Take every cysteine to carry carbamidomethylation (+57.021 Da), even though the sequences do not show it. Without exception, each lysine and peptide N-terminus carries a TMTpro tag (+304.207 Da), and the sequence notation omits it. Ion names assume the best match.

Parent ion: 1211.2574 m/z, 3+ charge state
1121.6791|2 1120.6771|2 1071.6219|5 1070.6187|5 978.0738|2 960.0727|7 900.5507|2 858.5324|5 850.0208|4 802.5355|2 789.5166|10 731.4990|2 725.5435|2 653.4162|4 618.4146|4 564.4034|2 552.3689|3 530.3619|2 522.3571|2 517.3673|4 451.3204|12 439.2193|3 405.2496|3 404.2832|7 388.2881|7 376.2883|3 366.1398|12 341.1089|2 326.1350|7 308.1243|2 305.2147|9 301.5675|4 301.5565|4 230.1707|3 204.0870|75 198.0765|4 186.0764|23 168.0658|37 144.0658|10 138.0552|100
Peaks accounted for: y1 +K 451.3204; y2 +T 552.3689; y3 +T 653.4162; b1 +V 404.2832; b2 +L 517.3673; b3 +T 618.4146; b4 +L 731.4990; b5 +A 802.5355; a1 376.2883; HexNAc fragment 138.0552; HexNAc fragment 144.0658; HexNAc-2H2O 168.0658; HexNAc-H2O 186.0764; HexNAc 204.0870; HexHexNAc 366.1398; Y0++ 858.5324; Y1++ 960.0727; intact tag 305.2147
Match: VLTLANFTTK plus an N-glycan near 1915 Da; its composition is open, taking the precursor as the M+1 isotope peak
Confidence: fairly confident
Precursor neutral mass: 3630.750 Da

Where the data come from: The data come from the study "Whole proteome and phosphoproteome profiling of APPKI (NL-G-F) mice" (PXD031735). The sample comes from Mus musculus. Recorded for this sample: material: brain. Enzyme: trypsin. Fragmentation by HCD; spectra measured on Q Exactive HF.